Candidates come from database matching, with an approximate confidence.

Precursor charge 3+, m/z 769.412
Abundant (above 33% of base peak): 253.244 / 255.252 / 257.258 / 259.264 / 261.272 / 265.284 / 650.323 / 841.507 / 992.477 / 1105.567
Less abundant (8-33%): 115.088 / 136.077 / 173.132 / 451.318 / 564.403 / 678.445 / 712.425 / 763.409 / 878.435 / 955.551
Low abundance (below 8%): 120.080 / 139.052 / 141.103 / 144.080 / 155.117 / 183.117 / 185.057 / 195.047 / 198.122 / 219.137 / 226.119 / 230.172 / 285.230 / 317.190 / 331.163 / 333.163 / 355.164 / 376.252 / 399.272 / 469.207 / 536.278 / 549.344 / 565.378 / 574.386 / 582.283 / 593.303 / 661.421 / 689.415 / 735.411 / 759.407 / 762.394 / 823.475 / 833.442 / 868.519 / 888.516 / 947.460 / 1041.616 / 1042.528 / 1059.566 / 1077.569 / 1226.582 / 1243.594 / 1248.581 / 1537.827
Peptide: (tmtpro)-AC(cam)GGLDNIC(cam)SIYNLK(tmtpro)
Confidence: 99%
Modifications: a TMTpro tag on the N-terminus, carbamidomethylation on C2, carbamidomethylation on C9 and a TMTpro tag on K15
Calculated monoisotopic mass: 2305.2056 Da
Backbone bonds with an ion: 13 of 14
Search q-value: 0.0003
Observed mass: 2305.214 Da
Order not fixed by the main ion series: S10-I11
Fragment ions: 451.318 is y1 | 564.403 is y2 | 678.445 is y3 | 841.507 is y4 | 1041.616 is y6 | 376.252 is b1 | 536.278 is b2 | 593.303 is b3 | 650.323 is b4 | 763.409 is b5 | 878.435 is b6 | 992.477 is b7 | 1105.567 is b8 | 661.421 is y3-NH3 | 735.411 is a5 | 1077.569 is a8 | 136.077 is imm(Y)

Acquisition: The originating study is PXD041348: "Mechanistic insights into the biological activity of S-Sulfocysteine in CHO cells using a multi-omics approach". In terms of species, the sample is from Cricetulus griseus. Sample details: run type: fraction series; strain: CHO-K1 GS; material: cells; extract: tryptic peptides, high pH reversed-phase fraction; fraction: fraction 3. Digestion of the proteins employed trypsin. The peptides were measured on timsTOF Pro.